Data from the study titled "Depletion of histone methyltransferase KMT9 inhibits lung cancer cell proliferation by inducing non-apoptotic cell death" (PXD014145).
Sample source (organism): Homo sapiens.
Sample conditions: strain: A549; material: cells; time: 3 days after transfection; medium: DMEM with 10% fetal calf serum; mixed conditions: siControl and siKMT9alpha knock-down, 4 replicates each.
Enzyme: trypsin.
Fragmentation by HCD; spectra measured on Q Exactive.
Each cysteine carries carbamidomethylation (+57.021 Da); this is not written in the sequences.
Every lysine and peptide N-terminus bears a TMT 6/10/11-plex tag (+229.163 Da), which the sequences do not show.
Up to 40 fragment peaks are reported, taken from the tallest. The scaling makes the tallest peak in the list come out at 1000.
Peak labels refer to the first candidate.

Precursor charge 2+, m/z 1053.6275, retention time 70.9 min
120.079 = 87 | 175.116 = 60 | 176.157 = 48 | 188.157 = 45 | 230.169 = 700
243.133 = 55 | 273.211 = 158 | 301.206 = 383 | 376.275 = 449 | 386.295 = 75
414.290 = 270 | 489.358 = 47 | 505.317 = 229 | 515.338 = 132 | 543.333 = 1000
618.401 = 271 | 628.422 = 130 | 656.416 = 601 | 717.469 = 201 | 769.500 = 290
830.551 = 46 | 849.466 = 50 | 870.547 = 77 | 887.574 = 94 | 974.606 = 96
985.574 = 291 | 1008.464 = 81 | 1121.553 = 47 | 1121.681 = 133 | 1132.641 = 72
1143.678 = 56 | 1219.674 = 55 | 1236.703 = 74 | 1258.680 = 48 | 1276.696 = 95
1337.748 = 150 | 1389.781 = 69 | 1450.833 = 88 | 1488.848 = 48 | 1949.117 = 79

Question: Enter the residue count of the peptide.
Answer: 15 residues long.

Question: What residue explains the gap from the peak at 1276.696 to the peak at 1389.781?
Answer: Gap 113.085: leucine or isoleucine (L/I), residue mass 113.084.

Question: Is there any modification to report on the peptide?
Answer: None.

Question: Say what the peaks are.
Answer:
376.275  y_1+
505.317  y_2+
618.401  y_3+
717.469  y_4+
830.551  y_5+
887.574  y_6+
974.606  y_7+
1121.681  y_8+
1236.703  y_9+
1337.748  y_10+
1450.833  y_11+
301.206  b_1+
414.290  b_2+
543.333  b_3+
656.416  b_4+
769.500  b_5+
870.547  b_6+
985.574  b_7+
1132.641  b_8+
1219.674  b_9+
1276.696  b_10+
1389.781  b_11+
1488.848  b_12+
1258.680  b_10-H2O+
273.211  a_1+
386.295  a_2+
515.338  a_3+
628.422  a_4+
243.133  int. LE
120.079  immonium F
230.169  whole tag

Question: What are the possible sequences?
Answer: {"ALEIITDFSGIVLEK": "99%"}

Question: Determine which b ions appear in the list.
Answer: b1, b2, b3, b4, b5, b6, b7, b8, b9, b10, b11 and b12.

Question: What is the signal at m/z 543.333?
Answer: The ion b_3+ accounts for m/z 543.333: the first 3 residues (ALE), charge 1+.